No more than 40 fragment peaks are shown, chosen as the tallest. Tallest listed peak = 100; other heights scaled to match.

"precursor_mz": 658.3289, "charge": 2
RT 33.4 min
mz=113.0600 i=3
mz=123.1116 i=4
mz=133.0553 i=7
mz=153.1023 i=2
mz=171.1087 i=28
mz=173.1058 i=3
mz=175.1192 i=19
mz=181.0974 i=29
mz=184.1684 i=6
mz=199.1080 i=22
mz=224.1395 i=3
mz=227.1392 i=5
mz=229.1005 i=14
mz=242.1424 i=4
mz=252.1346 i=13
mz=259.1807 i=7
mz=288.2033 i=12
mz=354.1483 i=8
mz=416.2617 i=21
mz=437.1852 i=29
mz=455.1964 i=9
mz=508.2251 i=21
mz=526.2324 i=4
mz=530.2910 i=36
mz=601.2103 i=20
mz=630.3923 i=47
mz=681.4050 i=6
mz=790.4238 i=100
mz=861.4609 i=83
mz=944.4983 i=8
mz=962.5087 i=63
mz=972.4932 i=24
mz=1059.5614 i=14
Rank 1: C[Pyro-carbamidomethyl]LPTAC[Carbamidomethyl]TIQLR
P(correct): 75%
Explained peaks:
175.1192,y1
288.2033,y2
416.2617,y3
630.3923,y5
790.4238,y6
861.4609,y7
962.5087,y8
1059.5614,y9
354.1483,b3
455.1964,b4
526.2324,b5
944.4983,y8-H2O
437.1852,b4-H2O
508.2251,b5-H2O
229.1005,a2
181.0974,int(PT-H2O)
199.1080,int(PT)

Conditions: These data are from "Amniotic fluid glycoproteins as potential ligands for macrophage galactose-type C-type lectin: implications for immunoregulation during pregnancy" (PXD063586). Material from Homo sapiens was analysed. Conditions of this sample: material: amniotic fluid. Enzyme: trypsin. MS used: Orbitrap Exploris 480.